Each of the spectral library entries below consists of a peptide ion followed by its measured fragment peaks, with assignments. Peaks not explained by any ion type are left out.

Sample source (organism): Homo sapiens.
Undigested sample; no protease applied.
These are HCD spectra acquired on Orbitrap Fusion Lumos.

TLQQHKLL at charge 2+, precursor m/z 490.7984
187.144, 100 <a_2>;
766.458, 22 <y_6>;
749.434, 21 <y_6-NH3>;
215.139, 21 <b_2>;
425.251, 17 <b_7++>;
375.219, 16 <y_6-NH3++>;
440.274, 14 <y_7++>;
736.411, 14 <b_6>;
510.340, 14 <y_4>;
266.161, 13 <internal HK>;
373.281, 11 <y_3>;
132.102, 10 <y_1>;
383.732, 10 <y_6++>;
522.279, 10 <internal QQHK>;
110.071, 10 <immonium H>;
245.186, 9 <y_2>;
621.377, 6 <y_5-NH3>;
638.400, 6 <y_5>;
608.317, 5 <b_5>;
368.708, 5 <b_6++>;
416.247, 4 <b_7-H2O++>
Estimated confidence: secure, 99%